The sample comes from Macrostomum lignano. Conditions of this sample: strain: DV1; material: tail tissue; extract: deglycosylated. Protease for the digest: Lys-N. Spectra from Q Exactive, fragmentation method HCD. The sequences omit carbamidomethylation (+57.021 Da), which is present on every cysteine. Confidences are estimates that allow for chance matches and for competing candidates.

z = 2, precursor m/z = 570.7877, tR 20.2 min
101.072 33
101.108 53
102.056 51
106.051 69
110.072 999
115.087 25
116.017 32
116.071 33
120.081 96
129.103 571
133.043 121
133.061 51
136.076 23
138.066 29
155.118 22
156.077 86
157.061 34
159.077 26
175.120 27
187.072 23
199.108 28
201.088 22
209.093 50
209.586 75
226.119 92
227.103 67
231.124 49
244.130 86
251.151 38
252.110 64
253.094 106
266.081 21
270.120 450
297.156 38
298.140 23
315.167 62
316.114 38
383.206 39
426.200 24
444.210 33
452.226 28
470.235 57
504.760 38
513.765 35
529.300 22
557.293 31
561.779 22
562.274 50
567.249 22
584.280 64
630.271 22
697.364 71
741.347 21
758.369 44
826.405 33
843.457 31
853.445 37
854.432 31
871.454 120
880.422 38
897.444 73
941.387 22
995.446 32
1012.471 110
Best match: KDAELNSLHN (0.99)
Modified residues: none
Molecular formula: C47H77N15O18
Bonds covered: 9 of 9
Residues the ladder does not order: none
Peak labels:
* 101.108 = a1
* 102.056 = imm E
* 110.072 = imm H
* 133.061 = y1
* 159.077 = int DA-28
* 187.072 = int DA
* 201.088 = int AE
* 226.119 = b2-18
* 227.103 = b2-17
* 244.130 = b2
* 251.151 = int LH
* 252.110 = y2-18
* 253.094 = y2-17
* 270.120 = y2
* 297.156 = b3-18
* 298.140 = b3-17
* 315.167 = b3
* 316.114 = int DAE
* 383.206 = y3
* 426.200 = b4-18
* 444.210 = b4
* 452.226 = y4-18
* 470.235 = y4
* 504.760 = b9(2+)
* 529.300 = a5
* 557.293 = b5
* 561.779 = precursor-18(2+)
* 562.274 = precursor-17(2+)
* 567.249 = y5-17
* 584.280 = y5
* 697.364 = y6
* 741.347 = b7-17
* 758.369 = b7
* 826.405 = y7
* 843.457 = a8
* 853.445 = b8-18
* 854.432 = b8-17
* 871.454 = b8
* 880.422 = y8-17
* 897.444 = y8
* 995.446 = y9-17
* 1012.471 = y9